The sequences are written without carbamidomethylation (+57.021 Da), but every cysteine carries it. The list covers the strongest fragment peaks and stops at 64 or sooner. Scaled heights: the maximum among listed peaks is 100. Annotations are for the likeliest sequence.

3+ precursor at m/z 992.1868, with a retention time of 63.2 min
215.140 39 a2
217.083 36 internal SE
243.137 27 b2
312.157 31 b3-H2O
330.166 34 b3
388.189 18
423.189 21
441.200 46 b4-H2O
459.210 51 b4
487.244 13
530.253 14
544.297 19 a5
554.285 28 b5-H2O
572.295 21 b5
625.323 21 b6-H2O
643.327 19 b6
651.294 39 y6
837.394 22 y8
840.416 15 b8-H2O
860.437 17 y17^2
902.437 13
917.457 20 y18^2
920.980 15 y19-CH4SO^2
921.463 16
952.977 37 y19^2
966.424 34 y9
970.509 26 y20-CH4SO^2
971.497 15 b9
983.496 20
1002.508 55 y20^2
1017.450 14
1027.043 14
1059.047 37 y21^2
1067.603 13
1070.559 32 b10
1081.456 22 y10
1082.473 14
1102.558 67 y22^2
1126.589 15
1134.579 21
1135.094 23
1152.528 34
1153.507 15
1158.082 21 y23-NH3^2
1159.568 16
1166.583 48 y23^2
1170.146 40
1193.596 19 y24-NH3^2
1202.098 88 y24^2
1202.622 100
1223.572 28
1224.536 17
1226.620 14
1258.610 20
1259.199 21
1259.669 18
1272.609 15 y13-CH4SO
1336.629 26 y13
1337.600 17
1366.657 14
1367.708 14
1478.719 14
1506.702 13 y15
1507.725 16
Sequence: ELSEIAQSIVANGK[Dimethyl]GILAADESVGTM[Oxidation]GNR
Reliability: 0.85
Lower-ranked matches: -
Modified residues: dimethylation on K14 and oxidation on M26
Precursor mass error: +10.4 ppm
Intensity explained: 63%
Source protein: Fructose-bisphosphate aldolase B (ALDOB, P05062)
Residues: 15-43
Order not fixed by the main ion series: E1-L2, G13-K14, G15-I16, L17-A19, S22-V23, G24-R29

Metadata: The biological source of the sample is Homo sapiens. Sample conditions: material: kidney biopsy, formalin-fixed paraffin-embedded; clinical group: focal segmental glomerulosclerosis (children). Protease: trypsin. The instrument in this experiment was Q Exactive HF; ions were fragmented by HCD.